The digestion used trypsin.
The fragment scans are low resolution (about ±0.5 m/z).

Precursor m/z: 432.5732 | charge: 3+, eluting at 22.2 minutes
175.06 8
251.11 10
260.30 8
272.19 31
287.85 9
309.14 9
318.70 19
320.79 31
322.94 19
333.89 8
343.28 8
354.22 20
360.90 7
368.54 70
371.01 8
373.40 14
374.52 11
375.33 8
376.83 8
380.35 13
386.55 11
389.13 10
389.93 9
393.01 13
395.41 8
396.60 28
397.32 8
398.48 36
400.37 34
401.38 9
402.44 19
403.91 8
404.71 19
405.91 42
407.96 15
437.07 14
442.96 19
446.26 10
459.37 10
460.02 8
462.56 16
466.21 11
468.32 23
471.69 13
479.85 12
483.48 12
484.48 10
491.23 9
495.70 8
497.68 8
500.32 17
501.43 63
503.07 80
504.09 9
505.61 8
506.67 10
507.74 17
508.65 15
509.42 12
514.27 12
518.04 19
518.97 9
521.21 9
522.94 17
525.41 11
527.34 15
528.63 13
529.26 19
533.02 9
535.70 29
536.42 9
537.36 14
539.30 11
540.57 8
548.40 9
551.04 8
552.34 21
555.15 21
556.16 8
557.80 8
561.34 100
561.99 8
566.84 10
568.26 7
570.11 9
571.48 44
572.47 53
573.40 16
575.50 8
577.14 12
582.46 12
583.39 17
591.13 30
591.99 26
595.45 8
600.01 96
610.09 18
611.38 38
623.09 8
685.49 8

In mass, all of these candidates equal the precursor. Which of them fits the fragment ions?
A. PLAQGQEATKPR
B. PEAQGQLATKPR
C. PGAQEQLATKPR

C: PGAQEQLATKPR.

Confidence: high
Fragment ions:
- 272.19: y2
- 343.28: y6^2
- 354.22: b4
- 398.48: b8^2
- 400.37: y3
- 401.38: y3 iso1
- 501.43: y4
- 561.34: b11^2
- 571.48: y10^2
- 572.47: y5
- 573.40: y5 iso1
- 600.01: y11^2
- 611.38: b6
- 685.49: y6